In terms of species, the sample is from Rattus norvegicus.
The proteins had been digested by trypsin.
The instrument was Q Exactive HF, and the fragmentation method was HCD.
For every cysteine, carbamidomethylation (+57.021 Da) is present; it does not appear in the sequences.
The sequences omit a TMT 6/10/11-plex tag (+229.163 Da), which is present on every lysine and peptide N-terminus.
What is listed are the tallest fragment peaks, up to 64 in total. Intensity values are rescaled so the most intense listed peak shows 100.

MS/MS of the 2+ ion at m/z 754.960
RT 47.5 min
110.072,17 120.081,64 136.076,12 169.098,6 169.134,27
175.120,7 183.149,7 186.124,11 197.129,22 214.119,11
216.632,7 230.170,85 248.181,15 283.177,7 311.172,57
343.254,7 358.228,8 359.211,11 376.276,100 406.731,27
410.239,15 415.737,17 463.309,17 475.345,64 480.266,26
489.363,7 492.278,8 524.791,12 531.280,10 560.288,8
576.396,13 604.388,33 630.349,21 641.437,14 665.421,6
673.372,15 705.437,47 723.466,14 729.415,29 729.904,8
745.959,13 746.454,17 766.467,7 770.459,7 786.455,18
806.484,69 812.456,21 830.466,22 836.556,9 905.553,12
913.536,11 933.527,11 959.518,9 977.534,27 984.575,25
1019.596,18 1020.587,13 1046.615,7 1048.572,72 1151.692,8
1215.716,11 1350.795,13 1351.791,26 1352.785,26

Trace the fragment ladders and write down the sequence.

In neutral form, the 2+ precursor at m/z 754.960 has a mass of 1507.905 Da.

The y ions, taken from the C-terminus, build up from water plus a proton (19.018):
y1 376.276: +357.258 = K(+229.16)
y2 463.309: +87.033 = S
y3 576.396: +113.087 = L/I
y4 723.466: +147.070 = F
y5 836.556: +113.090 = L/I
Step from the last y ion to MH+: 672.36 = an unassigned stretch

b ions in order from the N-terminus, measured from a proton (1.007):
b1 359.211: +358.204 = E with the terminal +229.16
b3 560.288: +201.077 = a gap that could be N + S
b4 673.372: +113.084 = L/I
b5 786.455: +113.083 = L/I
b6 933.527: +147.072 = F
b7 1046.615: +113.088 = L/I
What remains between the final b ion and the whole peptide (MH+, less water)? 444.29 = a gap that could be K(+229.16) + S

These singly charged ions give only part of the sequence: E{201.077}LLFLSK. L = Leu or Ile.

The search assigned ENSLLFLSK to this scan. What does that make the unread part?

201.077 = NS (calculated 201.075)
Total: 1507.902 Da calculated, 1507.905 Da from the precursor.

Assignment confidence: very strong
Ion assignments:
376.276,y1
230.170,cleaved tag
120.081,F immonium
705.437,y4-H2O
786.455,b5
463.309,y2
746.454,precursor-NH3++
673.372,b4
723.466,y4
576.396,y3
745.959,precursor-H2O++
933.527,b6
359.211,b1
836.556,y5
560.288,b3
1046.615,b7